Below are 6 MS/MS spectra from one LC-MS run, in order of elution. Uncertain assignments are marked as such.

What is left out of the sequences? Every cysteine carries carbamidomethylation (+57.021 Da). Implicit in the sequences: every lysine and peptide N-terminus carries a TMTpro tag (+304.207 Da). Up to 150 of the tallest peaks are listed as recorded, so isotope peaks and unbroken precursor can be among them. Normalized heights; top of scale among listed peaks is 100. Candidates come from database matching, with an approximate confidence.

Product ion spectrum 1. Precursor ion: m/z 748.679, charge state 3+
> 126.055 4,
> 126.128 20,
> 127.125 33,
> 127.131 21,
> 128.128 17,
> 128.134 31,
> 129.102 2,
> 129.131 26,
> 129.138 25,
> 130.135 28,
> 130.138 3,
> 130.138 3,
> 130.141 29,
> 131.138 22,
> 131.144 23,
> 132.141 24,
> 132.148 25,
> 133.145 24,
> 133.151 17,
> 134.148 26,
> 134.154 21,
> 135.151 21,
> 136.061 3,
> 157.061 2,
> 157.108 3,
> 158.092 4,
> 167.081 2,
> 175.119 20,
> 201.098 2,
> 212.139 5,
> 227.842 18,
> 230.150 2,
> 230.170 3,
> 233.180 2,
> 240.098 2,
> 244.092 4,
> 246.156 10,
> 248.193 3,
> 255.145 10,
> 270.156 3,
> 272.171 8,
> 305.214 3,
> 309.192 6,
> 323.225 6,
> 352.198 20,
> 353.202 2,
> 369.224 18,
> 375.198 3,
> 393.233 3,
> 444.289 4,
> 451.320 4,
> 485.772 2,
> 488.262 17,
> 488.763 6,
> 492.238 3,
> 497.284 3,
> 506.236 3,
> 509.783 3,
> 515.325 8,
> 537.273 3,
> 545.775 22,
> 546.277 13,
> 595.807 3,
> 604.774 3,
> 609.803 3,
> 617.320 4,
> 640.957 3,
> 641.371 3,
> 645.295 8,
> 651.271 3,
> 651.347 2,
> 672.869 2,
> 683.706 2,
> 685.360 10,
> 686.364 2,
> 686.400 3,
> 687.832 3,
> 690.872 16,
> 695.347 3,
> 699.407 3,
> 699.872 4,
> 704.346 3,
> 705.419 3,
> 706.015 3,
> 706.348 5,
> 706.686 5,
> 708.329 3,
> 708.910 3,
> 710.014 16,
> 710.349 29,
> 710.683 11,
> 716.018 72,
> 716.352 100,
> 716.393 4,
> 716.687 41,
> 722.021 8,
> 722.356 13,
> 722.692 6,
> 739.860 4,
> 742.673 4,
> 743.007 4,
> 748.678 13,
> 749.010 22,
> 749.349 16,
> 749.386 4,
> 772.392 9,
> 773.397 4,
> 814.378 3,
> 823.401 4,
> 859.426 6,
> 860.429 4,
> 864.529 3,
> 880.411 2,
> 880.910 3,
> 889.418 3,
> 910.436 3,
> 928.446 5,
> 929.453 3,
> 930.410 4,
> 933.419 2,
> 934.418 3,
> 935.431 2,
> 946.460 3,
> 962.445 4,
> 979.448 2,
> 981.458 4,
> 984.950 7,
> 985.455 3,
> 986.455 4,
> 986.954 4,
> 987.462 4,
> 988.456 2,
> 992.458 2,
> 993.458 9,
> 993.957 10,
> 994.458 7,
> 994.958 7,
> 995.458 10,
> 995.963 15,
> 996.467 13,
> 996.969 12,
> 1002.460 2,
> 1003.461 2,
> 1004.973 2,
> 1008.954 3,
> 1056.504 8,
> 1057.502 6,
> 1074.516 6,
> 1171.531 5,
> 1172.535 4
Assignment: RAPSSGDDQS(ph)SSSTQPPR - 0.90 / RAPSSGDDQSS(ph)SSTQPPR - 0.05
Same sequence; the site is what is uncertain.
Calculated mass: 2243.0140 Da
Residues the ladder does not order: R1-D7, S13-T14
Ion assignments (best match):
* 126.128 = reporter
* 127.125 = reporter
* 127.131 = reporter
* 128.128 = reporter
* 128.134 = reporter
* 129.131 = reporter
* 129.138 = reporter
* 130.135 = reporter
* 130.138 = reporter
* 130.138 = reporter
* 130.141 = reporter
* 131.138 = reporter
* 131.144 = reporter
* 132.141 = reporter
* 132.148 = reporter
* 133.145 = reporter
* 133.151 = reporter
* 134.148 = reporter
* 134.154 = reporter
* 135.151 = reporter
* 157.108 = y1-18
* 158.092 = y1-17
* 175.119 = y1
* 244.092 = DQ internal
* 255.145 = y2-17
* 272.171 = y2
* 305.214 = whole tag
* 352.198 = y3-17
* 353.202 = y3-17 isotope
* 369.224 = y3
* 393.233 = b5-18^2
* 488.262 = b7^2
* 488.763 = b7^2 isotope
* 497.284 = y4
* 515.325 = b2-17
* 545.775 = b8^2
* 546.277 = b8^2 isotope
* 609.803 = b9^2
* 685.360 = y6
* 686.364 = y6 isotope
* 687.832 = b11-98^2
* 699.407 = b4-17
* 716.018 = precursor-98^3
* 716.352 = precursor-98^3 isotope
* 716.687 = precursor-98^3 2nd isotope
* 742.673 = precursor-18^3
* 743.007 = precursor-18^3 isotope
* 748.678 = precursor^3
* 749.010 = precursor^3 isotope
* 749.349 = precursor^3 2nd isotope
* 772.392 = y7
* 773.397 = y7 isotope
* 859.426 = y8
* 860.429 = y8 isotope
* 889.418 = b15-98^2
* 928.446 = y9-98
* 929.453 = y9-98 isotope
* 1056.504 = y10-98
* 1057.502 = y10-98 isotope
* 1171.531 = y11-98
* 1172.535 = y11-98 isotope

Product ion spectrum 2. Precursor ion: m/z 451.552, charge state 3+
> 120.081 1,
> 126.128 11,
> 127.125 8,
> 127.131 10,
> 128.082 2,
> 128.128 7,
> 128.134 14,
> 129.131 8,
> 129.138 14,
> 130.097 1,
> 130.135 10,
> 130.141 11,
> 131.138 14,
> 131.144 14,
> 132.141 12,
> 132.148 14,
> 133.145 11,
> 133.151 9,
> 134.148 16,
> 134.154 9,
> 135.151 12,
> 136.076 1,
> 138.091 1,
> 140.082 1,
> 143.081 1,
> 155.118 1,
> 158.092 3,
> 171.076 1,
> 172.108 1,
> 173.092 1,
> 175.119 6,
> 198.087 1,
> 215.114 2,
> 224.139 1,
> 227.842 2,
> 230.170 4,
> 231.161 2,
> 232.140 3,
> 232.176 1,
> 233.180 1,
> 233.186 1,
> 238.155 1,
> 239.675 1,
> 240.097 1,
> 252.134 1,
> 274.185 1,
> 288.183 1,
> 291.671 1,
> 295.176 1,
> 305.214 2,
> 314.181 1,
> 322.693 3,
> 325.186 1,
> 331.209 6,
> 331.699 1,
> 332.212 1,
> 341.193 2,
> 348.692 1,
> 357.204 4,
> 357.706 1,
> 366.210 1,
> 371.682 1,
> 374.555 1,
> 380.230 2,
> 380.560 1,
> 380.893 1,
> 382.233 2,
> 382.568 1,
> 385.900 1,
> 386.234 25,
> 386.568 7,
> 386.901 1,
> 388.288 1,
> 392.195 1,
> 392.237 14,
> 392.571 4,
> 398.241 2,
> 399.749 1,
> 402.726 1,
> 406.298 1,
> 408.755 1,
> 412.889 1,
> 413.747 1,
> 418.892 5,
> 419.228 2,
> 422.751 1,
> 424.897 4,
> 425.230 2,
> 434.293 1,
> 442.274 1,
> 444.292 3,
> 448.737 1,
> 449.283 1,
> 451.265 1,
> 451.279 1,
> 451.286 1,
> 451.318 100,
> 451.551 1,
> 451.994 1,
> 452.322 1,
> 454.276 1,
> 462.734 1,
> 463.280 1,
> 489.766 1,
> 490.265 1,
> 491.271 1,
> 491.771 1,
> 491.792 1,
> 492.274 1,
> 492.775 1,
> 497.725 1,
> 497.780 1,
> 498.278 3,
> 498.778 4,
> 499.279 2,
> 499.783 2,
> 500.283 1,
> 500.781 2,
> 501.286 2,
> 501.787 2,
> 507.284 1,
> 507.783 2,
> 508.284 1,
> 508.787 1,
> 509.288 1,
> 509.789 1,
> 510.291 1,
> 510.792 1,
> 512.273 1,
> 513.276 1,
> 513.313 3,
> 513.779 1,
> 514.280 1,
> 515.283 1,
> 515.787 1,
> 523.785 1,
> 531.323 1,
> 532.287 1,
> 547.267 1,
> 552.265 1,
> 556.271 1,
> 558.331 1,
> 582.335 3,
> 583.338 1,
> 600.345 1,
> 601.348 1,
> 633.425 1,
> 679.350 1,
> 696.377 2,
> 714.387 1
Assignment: RNS(ph)S(ph)IVGR - 0.99
Calculated mass: 1351.6335 Da
Residues the ladder does not order: none
Ion assignments:
* 126.128 = reporter
* 127.125 = reporter
* 127.131 = reporter
* 128.128 = reporter
* 128.134 = reporter
* 129.131 = reporter
* 129.138 = reporter
* 130.135 = reporter
* 130.141 = reporter
* 131.138 = reporter
* 131.144 = reporter
* 132.141 = reporter
* 132.148 = reporter
* 133.145 = reporter
* 133.151 = reporter
* 134.148 = reporter
* 134.154 = reporter
* 135.151 = reporter
* 158.092 = y1-17
* 175.119 = y1
* 215.114 = y2-17
* 231.161 = b1^2
* 232.140 = y2
* 288.183 = b2^2
* 305.214 = whole tag
* 314.181 = y3-17
* 322.693 = b3-98^2
* 331.209 = y3
* 332.212 = y3 isotope
* 371.682 = b3^2
* 418.892 = precursor-98^3
* 419.228 = precursor-98^3 isotope
* 444.292 = y4
* 451.551 = precursor^3
* 462.734 = b5-98^2
* 512.273 = b6-98^2
* 513.313 = y5-98
* 558.331 = b2-17

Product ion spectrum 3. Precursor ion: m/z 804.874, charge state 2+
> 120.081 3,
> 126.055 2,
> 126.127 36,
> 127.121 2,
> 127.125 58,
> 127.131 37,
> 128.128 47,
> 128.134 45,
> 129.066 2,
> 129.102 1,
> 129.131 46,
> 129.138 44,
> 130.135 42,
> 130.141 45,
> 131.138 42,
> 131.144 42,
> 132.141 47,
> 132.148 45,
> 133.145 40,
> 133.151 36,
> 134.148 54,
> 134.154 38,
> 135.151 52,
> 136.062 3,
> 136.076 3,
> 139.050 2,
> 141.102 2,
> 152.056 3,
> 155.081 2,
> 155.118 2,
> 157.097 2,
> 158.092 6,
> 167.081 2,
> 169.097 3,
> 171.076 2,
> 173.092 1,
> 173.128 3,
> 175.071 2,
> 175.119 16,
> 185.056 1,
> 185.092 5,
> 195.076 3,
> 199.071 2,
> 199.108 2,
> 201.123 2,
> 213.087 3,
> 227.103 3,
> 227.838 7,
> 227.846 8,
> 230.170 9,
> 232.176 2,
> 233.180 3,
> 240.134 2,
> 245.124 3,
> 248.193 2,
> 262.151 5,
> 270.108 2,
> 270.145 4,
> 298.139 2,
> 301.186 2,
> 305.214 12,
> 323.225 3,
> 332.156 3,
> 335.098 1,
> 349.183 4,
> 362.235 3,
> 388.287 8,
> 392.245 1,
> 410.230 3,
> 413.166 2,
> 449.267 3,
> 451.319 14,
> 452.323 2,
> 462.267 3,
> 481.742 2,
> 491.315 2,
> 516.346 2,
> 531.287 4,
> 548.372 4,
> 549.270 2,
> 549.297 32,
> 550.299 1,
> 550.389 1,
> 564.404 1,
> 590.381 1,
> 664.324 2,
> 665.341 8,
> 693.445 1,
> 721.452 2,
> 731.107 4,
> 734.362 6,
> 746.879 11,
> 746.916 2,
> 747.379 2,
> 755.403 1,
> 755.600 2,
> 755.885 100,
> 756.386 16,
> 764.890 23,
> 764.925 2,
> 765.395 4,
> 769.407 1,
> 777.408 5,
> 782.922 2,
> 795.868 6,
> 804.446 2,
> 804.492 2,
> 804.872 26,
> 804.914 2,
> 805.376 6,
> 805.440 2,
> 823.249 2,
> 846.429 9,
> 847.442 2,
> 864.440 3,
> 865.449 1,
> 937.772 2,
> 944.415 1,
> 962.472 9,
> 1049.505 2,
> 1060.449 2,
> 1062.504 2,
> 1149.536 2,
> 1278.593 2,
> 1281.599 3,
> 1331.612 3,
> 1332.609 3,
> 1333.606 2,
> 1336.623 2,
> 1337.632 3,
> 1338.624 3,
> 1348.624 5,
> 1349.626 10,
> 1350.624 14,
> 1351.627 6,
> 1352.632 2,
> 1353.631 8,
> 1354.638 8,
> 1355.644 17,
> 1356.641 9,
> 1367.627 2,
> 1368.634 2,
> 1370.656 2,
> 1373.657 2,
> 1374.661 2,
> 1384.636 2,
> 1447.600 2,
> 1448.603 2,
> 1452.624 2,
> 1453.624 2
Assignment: GSTDS(ph)LDSLSSR - 0.99
Calculated mass: 1607.7365 Da
Residues the ladder does not order: T3-D4
Ion assignments:
* 126.127 = reporter
* 127.121 = reporter
* 127.125 = reporter
* 127.131 = reporter
* 128.128 = reporter
* 128.134 = reporter
* 129.131 = reporter
* 129.138 = reporter
* 130.135 = reporter
* 130.141 = reporter
* 131.138 = reporter
* 131.144 = reporter
* 132.141 = reporter
* 132.148 = reporter
* 133.145 = reporter
* 133.151 = reporter
* 134.148 = reporter
* 134.154 = reporter
* 135.151 = reporter
* 158.092 = y1-17
* 173.128 = SL-28 internal
* 175.071 = SS internal
* 175.119 = y1
* 201.123 = SL internal
* 245.124 = y2-17
* 262.151 = y2
* 305.214 = whole tag
* 332.156 = y3-17
* 349.183 = y3
* 362.235 = b1
* 449.267 = b2
* 462.267 = y4
* 531.287 = y5-18
* 549.297 = y5
* 550.299 = y5 isotope
* 664.324 = y6
* 665.341 = b4
* 734.362 = b5-98
* 755.885 = precursor-98^2
* 756.386 = precursor-98^2 isotope
* 777.408 = y7
* 795.868 = precursor-18^2
* 804.872 = precursor^2
* 805.376 = precursor^2 isotope
* 846.429 = y8-98
* 944.415 = y8
* 962.472 = b7-98
* 1049.505 = b8-98
* 1060.449 = b7
* 1062.504 = y10-98
* 1149.536 = y11-98

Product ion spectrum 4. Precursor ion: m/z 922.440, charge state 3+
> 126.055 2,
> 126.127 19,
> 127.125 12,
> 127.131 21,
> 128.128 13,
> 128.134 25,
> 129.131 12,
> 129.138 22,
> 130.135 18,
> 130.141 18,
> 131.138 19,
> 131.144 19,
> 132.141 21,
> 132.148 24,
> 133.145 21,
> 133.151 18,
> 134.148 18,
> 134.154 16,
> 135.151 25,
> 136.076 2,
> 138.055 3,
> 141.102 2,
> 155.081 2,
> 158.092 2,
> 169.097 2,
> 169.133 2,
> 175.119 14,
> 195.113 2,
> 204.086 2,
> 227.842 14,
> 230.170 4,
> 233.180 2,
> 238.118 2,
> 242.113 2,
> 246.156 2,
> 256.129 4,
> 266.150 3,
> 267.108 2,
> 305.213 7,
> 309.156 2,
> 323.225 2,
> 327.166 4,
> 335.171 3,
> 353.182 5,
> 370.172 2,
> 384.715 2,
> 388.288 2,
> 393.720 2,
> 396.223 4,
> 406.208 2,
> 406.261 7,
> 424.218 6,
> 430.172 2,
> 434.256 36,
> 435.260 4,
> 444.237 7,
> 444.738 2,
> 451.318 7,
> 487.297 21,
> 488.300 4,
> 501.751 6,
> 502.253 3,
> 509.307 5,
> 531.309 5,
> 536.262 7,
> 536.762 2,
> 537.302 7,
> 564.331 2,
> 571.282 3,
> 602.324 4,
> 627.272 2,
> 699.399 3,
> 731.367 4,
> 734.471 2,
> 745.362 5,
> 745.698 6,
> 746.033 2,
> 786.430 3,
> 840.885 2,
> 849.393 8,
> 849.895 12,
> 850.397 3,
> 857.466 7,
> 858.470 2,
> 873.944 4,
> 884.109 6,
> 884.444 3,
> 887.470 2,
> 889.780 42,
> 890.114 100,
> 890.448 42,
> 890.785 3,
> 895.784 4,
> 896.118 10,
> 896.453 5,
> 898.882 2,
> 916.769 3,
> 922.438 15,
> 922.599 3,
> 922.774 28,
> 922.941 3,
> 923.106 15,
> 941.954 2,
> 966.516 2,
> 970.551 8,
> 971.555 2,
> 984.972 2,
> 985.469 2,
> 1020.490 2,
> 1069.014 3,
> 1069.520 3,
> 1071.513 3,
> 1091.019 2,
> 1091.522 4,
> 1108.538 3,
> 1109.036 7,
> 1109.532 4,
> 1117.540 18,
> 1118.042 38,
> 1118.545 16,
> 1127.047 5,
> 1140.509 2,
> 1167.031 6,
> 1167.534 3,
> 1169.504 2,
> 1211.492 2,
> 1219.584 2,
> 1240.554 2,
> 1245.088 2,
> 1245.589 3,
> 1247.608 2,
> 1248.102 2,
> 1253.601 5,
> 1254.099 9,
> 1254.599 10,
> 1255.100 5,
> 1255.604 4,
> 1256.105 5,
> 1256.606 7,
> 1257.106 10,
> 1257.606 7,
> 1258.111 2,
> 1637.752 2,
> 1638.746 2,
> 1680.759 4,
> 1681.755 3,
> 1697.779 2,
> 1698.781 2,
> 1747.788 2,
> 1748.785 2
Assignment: EPPASALPGSQAADS(ph)DREDAAVAR - 0.99
Calculated mass: 2764.2990 Da
Residues the ladder does not order: P3-A4, P8-S15, A20-V22
Ion assignments:
* 126.127 = reporter
* 127.125 = reporter
* 127.131 = reporter
* 128.128 = reporter
* 128.134 = reporter
* 129.131 = reporter
* 129.138 = reporter
* 130.135 = reporter
* 130.141 = reporter
* 131.138 = reporter
* 131.144 = reporter
* 132.141 = reporter
* 132.148 = reporter
* 133.145 = reporter
* 133.151 = reporter
* 134.148 = reporter
* 134.154 = reporter
* 135.151 = reporter
* 158.092 = y1-17
* 175.119 = y1
* 238.118 = PAS-18 internal
* 242.113 = PGS internal
* 246.156 = y2
* 256.129 = PAS internal
* 266.150 = PPA internal
* 305.213 = whole tag
* 327.166 = PASA internal
* 353.182 = PPAS internal
* 370.172 = PGSQ internal
* 406.261 = a1
* 424.218 = PPASA internal
* 434.256 = b1
* 435.260 = b1 isotope
* 444.237 = y8^2
* 444.738 = y8^2 isotope
* 487.297 = y5
* 488.300 = y5 isotope
* 501.751 = y9^2
* 502.253 = y9^2 isotope
* 531.309 = b2
* 536.262 = y10-98^2
* 536.762 = y10-98^2 isotope
* 537.302 = PPASAL internal
* 602.324 = y6
* 699.399 = b4
* 731.367 = y7
* 786.430 = b5
* 849.393 = y17-98^2
* 849.895 = y17-98^2 isotope
* 850.397 = y17-98^2 2nd isotope
* 857.466 = b6
* 858.470 = b6 isotope
* 887.470 = y8
* 889.780 = precursor-98^3
* 890.114 = precursor-98^3 isotope
* 890.448 = precursor-98^3 2nd isotope
* 890.785 = precursor-98^3 3rd isotope
* 916.769 = precursor-17^3
* 922.438 = precursor^3
* 922.774 = precursor^3 isotope
* 923.106 = precursor^3 2nd isotope
* 970.551 = b7
* 971.555 = b7 isotope
* 984.972 = y20-98^2
* 985.469 = y20-98^2 isotope
* 1020.490 = y21-98^2
* 1069.014 = y22-98^2
* 1069.520 = y22-98^2 isotope
* 1071.513 = y10-98
* 1091.019 = b19-98^2
* 1091.522 = b19-98^2 isotope
* 1117.540 = y23-98^2
* 1118.042 = y23-98^2 isotope
* 1118.545 = y23-98^2 2nd isotope
* 1697.779 = y17-98
* 1698.781 = y17-98 isotope

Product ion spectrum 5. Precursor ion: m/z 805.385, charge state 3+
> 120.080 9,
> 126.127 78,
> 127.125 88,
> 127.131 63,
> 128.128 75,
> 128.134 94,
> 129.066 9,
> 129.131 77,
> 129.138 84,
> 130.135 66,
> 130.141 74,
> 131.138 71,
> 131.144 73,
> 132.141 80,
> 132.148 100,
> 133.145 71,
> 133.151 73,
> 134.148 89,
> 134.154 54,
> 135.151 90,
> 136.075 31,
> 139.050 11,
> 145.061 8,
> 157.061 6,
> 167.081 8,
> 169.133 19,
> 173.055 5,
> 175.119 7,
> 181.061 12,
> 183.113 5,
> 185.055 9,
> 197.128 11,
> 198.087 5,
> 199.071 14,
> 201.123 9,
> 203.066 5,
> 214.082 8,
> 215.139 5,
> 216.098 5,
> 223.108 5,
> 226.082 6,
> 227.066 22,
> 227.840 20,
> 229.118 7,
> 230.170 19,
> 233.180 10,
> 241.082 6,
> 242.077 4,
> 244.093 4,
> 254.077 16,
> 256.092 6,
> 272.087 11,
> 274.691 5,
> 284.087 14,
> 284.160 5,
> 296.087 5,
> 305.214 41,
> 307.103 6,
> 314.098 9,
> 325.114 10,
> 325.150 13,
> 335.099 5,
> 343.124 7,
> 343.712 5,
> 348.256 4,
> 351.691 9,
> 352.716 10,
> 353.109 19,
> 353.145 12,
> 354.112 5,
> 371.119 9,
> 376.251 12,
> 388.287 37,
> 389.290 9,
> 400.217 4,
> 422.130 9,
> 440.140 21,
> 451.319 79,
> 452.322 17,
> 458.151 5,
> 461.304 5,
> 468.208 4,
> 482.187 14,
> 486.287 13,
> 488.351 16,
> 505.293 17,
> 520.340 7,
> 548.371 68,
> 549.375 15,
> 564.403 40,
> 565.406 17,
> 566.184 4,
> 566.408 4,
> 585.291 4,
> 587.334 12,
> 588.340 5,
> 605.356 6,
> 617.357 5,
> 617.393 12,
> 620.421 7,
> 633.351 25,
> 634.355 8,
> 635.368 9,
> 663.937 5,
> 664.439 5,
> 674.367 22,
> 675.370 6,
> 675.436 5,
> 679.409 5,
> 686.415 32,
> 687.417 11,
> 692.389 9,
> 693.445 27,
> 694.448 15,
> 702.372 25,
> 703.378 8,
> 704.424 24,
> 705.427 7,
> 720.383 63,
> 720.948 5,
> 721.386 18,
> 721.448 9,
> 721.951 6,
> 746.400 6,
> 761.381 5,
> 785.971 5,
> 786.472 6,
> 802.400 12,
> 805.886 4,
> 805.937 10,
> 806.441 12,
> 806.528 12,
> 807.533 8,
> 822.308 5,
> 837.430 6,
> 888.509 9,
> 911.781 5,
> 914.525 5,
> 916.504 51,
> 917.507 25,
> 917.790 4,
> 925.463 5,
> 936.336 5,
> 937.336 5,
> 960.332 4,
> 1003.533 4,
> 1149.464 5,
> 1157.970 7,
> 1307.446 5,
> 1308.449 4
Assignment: AEQSPVSS(ph)DVEVSS(ph)PK - 0.65 / AEQSPVS(ph)SDVEVSS(ph)PK - 0.30
Same sequence; the site is what is uncertain.
Ion assignments (best match):
* 126.127 = reporter
* 127.125 = reporter
* 127.131 = reporter
* 128.128 = reporter
* 128.134 = reporter
* 129.131 = reporter
* 129.138 = reporter
* 130.135 = reporter
* 130.141 = reporter
* 131.138 = reporter
* 131.144 = reporter
* 132.141 = reporter
* 132.148 = reporter
* 133.145 = reporter
* 133.151 = reporter
* 134.148 = reporter
* 134.154 = reporter
* 135.151 = reporter
* 274.691 = y2^2
* 284.160 = SPV internal
* 305.214 = whole tag
* 348.256 = a1
* 352.716 = y4-98^2
* 376.251 = b1
* 451.319 = y1
* 452.322 = y1 isotope
* 505.293 = b2
* 548.371 = y2
* 549.375 = y2 isotope
* 566.184 = PVSS(ph)D internal
* 605.356 = a3
* 617.393 = y3-98
* 633.351 = b3
* 634.355 = b3 isotope
* 692.389 = a4
* 702.372 = b4-18
* 703.378 = b4-18 isotope
* 704.424 = y4-98
* 705.427 = y4-98 isotope
* 720.383 = b4
* 721.386 = b4 isotope
* 802.400 = y4
* 888.509 = a6
* 916.504 = b6
* 917.507 = b6 isotope
* 1003.533 = b7

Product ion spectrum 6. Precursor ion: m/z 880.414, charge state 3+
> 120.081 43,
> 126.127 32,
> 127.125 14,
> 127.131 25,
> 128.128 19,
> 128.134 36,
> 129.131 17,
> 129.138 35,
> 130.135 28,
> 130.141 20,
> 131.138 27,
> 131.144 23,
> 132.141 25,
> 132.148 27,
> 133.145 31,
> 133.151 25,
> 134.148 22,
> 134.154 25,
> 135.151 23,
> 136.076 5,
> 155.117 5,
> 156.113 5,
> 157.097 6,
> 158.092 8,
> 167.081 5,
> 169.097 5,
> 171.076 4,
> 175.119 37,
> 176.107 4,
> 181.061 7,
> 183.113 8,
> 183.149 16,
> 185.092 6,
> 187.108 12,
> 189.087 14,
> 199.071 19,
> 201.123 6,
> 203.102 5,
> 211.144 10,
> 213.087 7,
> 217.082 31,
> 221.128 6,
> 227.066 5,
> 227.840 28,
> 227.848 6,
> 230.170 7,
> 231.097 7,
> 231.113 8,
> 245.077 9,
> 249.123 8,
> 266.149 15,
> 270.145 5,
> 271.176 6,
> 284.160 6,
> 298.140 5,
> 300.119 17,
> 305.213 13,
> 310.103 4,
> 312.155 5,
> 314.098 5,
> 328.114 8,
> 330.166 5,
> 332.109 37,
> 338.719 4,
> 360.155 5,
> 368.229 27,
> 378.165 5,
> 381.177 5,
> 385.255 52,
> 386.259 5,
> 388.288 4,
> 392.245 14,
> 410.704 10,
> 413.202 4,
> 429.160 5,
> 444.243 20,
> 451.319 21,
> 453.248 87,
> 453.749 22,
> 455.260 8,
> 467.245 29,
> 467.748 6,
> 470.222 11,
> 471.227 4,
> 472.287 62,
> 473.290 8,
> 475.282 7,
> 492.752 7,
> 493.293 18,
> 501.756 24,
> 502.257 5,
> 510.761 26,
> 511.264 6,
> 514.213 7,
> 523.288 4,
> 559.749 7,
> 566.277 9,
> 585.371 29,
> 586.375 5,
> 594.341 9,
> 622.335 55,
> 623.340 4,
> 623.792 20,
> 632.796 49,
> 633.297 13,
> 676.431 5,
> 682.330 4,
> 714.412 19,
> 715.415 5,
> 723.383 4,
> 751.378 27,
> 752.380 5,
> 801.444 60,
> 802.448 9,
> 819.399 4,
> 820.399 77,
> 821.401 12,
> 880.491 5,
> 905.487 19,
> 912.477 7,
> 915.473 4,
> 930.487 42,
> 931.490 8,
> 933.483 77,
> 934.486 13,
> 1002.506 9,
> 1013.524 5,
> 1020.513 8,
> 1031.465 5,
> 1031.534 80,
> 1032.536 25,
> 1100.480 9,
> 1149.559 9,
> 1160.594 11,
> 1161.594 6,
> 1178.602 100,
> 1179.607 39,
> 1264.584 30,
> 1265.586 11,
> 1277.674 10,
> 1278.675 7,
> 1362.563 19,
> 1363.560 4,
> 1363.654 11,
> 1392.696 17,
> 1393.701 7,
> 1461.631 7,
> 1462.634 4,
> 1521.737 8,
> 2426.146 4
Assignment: STEES(ph)LSEDVFTESELSPIR - 0.99
Calculated mass: 2638.2223 Da
Residues the ladder does not order: S5-L6, P18-I19
Ion assignments:
* 120.081 = immonium F
* 126.127 = reporter
* 127.125 = reporter
* 127.131 = reporter
* 128.128 = reporter
* 128.134 = reporter
* 129.131 = reporter
* 129.138 = reporter
* 130.135 = reporter
* 130.141 = reporter
* 131.138 = reporter
* 131.144 = reporter
* 132.141 = reporter
* 132.148 = reporter
* 133.145 = reporter
* 133.151 = reporter
* 134.148 = reporter
* 134.154 = reporter
* 135.151 = reporter
* 157.097 = SP-28 internal
* 158.092 = y1-17
* 167.081 = SP-18 internal
* 175.119 = y1
* 183.113 = LS-18 internal
* 183.149 = PI-28 internal
* 185.092 = SP internal
* 189.087 = SE-28 internal
* 199.071 = SE-18 internal
* 201.123 = LS internal
* 203.102 = TE-28 internal
* 211.144 = PI internal
* 213.087 = TE-18 internal
* 217.082 = SE internal
* 221.128 = FT-28 internal
* 227.066 = ED-18 internal
* 231.097 = TE internal
* 231.113 = FT-18 internal
* 245.077 = ED internal
* 249.123 = FT internal
* 271.176 = y2-17
* 305.213 = whole tag
* 312.155 = LSE-18 internal
* 314.098 = SED-18 internal
* 330.166 = LSE internal
* 332.109 = SED internal
* 360.155 = FTE-18 internal
* 368.229 = y3-17
* 378.165 = FTE internal
* 385.255 = y3
* 386.259 = y3 isotope
* 392.245 = b1
* 455.260 = y4-17
* 472.287 = y4
* 473.290 = y4 isotope
* 475.282 = b2-18
* 493.293 = b2
* 585.371 = y5
* 586.375 = y5 isotope
* 594.341 = a3
* 622.335 = b3
* 623.340 = b3 isotope
* 714.412 = y6
* 715.415 = y6 isotope
* 723.383 = a4
* 751.378 = b4
* 752.380 = b4 isotope
* 801.444 = y7
* 802.448 = y7 isotope
* 820.399 = b5-98
* 821.401 = b5-98 isotope
* 912.477 = y8-18
* 930.487 = y8
* 931.490 = y8 isotope
* 933.483 = b6-98
* 934.486 = b6-98 isotope
* 1013.524 = y9-18
* 1020.513 = b7-98
* 1031.465 = b6
* 1031.534 = y9
* 1032.536 = y9 isotope
* 1100.480 = b7-18
* 1149.559 = b8-98
* 1160.594 = y10-18
* 1161.594 = y10-18 isotope
* 1178.602 = y10
* 1179.607 = y10 isotope
* 1264.584 = b9-98
* 1265.586 = b9-98 isotope
* 1277.674 = y11
* 1278.675 = y11 isotope
* 1362.563 = b9
* 1363.560 = b9 isotope
* 1363.654 = b10-98
* 1392.696 = y12
* 1393.701 = y12 isotope
* 1461.631 = b10
* 1462.634 = b10 isotope
* 1521.737 = y13

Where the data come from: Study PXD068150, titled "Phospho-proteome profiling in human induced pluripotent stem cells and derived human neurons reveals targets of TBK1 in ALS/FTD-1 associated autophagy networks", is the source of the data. Organism(s): Homo sapiens. Conditions of this sample: method: TMTpro 18-plex, Orbitrap HCD MS2. Enzymatic digestion was performed using trypsin. MS/MS fragmentation: HCD.